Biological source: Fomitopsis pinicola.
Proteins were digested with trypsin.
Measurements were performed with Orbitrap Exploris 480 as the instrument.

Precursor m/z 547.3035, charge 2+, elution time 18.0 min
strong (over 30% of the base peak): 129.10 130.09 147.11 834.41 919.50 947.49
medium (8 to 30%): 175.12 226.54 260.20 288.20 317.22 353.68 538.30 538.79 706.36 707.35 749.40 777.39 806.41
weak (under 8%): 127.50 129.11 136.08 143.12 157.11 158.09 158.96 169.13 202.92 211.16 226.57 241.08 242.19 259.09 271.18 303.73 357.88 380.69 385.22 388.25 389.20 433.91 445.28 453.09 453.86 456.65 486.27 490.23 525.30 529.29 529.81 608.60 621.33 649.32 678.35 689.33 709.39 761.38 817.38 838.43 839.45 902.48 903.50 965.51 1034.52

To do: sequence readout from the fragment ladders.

The 2+ precursor at m/z 547.3035 corresponds to a neutral mass of 1092.592 Da.

y ladder as read from the C-terminus, with water plus a proton (19.018) as the base:
y1 147.11: +128.09 = K
y2 260.20: +113.09 = L/I
y3 317.22: +57.02 = G
y4 388.25: +71.03 = A
y5 445.28: +57.03 = G
y7 709.39: +264.11 = tentatively T + Y, order unknown
y8 838.43: +129.04 = E
From the last y ion to the intact peptide (MH+): 255.17 = tentatively R + V, order unknown

The b series goes from the N-terminus, and its starting value is a proton (1.007):
b 385.22: +384.21 = residues left unassigned
b 486.27: +101.05 = T
b 649.32: +163.05 = Y
b 706.36: +57.04 = G
b 777.39: +71.03 = A
b 834.41: +57.02 = G
b 947.49: +113.08 = L/I
From the final b ion to the full peptide (MH+, water subtracted): 128.10 = K

Combined: {255.17}ETYGAGLK. These steps give only the mass of each gap. Mass does not tell L from I, so L stands for either.

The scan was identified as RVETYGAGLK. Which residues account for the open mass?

- RV: calculated 255.170, observed 255.17
Its calculated mass is 1092.593 Da, and the precursor gives 1092.592.

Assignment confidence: confident, 99%
Fragment annotation:
129.10 y1-H2O
129.11 a1
130.09 y1-NH3
136.08 immonium Y
147.11 y1
242.19 y2-H2O
260.20 y2
317.22 y3
353.68 b6 2+
385.22 b3
388.25 y4
389.20 b7 2+
445.28 y5
486.27 b4
538.30 precursor-H2O 2+
538.79 precursor-NH3 2+
649.32 b5
678.35 a6
689.33 b6-NH3
706.36 b6
709.39 y7
749.40 a7
777.39 b7
806.41 a8
817.38 b8-NH3
834.41 b8
838.43 y8
919.50 a9
947.49 b9